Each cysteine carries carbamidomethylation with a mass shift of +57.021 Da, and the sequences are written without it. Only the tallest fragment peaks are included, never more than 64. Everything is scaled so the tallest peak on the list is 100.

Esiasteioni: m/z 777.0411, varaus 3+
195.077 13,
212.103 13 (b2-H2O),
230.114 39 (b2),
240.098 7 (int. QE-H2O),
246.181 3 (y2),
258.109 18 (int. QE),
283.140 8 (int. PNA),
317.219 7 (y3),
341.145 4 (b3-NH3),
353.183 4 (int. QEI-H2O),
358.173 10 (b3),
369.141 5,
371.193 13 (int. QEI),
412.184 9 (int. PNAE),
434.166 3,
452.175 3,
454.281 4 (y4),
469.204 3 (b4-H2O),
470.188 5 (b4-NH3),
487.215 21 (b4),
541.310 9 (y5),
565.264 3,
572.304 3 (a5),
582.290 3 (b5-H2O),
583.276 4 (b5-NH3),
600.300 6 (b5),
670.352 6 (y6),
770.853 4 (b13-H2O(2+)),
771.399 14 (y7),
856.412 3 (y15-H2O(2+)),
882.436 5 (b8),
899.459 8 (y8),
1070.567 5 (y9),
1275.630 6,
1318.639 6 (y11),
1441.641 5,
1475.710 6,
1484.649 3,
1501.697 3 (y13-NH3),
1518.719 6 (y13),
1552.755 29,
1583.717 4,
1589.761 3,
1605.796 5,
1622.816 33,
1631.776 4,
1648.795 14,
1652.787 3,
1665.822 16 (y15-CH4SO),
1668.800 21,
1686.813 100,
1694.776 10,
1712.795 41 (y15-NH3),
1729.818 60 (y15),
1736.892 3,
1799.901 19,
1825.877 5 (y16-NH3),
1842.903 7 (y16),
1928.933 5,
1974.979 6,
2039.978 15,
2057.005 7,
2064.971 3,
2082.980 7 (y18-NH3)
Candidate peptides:
#1 TQQEIPNAETM[Oxidation]K[Carbamyl]QTESHAVK (0.90)
Mods: oxidation on M11 and carbamylation on K12
Monoisotopic mass: 2328.1016 Da
Precursor mass error: -0.1 ppm
Intensity explained: 54%
Backbone bonds with an ion: 15 of 19
Order taken from the database: T1-Q2, P6-N7, T10-M11, V19-K20

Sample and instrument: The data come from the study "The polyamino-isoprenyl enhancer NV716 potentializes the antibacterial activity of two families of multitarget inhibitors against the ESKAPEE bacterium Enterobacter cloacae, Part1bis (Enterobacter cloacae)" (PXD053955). Taxon: Enterobacter cloacae. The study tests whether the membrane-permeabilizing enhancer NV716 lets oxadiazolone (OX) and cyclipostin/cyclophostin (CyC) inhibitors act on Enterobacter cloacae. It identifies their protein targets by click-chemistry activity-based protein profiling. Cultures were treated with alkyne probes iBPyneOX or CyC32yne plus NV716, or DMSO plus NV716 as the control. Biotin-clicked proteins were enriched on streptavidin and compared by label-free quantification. Sample conditions: strain: ATCC 23355; material: cell lysate; extract: streptavidin enrichment of click-labelled proteins. The digesting enzyme was trypsin. Recorded on Q Exactive Plus. Fragments with a clear isotope pattern were recalculated as singly charged ions.